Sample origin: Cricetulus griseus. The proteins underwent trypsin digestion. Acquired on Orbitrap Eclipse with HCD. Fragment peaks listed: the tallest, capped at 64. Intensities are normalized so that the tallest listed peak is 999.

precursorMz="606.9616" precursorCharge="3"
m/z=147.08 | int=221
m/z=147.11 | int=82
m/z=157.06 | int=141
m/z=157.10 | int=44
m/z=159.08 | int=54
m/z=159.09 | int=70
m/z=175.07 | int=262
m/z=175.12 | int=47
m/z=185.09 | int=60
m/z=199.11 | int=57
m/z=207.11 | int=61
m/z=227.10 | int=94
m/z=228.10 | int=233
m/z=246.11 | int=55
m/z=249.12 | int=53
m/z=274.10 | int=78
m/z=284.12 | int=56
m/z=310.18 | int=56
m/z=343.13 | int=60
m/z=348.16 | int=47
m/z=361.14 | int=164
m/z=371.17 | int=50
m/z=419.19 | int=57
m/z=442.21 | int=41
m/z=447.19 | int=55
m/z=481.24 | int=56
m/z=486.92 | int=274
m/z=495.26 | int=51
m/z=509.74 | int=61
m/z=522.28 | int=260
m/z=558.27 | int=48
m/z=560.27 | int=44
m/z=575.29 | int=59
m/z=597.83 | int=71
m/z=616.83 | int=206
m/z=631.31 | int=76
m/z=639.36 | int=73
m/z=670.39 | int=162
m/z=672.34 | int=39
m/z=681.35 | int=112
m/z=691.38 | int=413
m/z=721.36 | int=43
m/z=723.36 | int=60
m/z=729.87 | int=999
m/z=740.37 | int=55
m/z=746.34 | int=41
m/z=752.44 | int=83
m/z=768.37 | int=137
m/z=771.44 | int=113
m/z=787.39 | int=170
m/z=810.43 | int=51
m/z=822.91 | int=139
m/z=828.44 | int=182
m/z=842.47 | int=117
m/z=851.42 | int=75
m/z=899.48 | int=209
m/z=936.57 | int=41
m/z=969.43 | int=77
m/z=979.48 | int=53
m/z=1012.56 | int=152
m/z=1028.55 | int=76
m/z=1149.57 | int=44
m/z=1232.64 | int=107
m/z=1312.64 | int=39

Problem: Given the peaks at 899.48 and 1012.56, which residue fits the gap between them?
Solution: Here the gap is 113.08, a match for leucine or isoleucine (L/I) with its residue mass of 113.08.

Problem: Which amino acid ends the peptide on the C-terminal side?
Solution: Lysine (K)

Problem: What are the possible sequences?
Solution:
  SSADPEGYLAHPVNAYK [near certain]

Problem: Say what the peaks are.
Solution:
a2	147.08
y1	147.11
b2-H2O	157.06
int(SA)	159.08
b2	175.07
int(PE-CO)	199.11
int(PE)	227.10
b3-H2O	228.10
b3	246.11
int(SAD)	274.10
int(ADP)	284.12
y2	310.18
b4-H2O	343.13
b4	361.14
int(PEGY)	447.19
y4	495.26
int(PEGYL)	560.27
y11^2	616.83
int(PEGYLA)	631.31
y12-H2O^2	672.34
y12^2	681.35
y6	691.38
y13-NH3^2	721.36
y13^2	729.87
y14^2	787.39
y15^2	822.91
y7	828.44
y8	899.48
y9	1012.56
y11	1232.64

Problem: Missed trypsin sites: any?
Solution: None.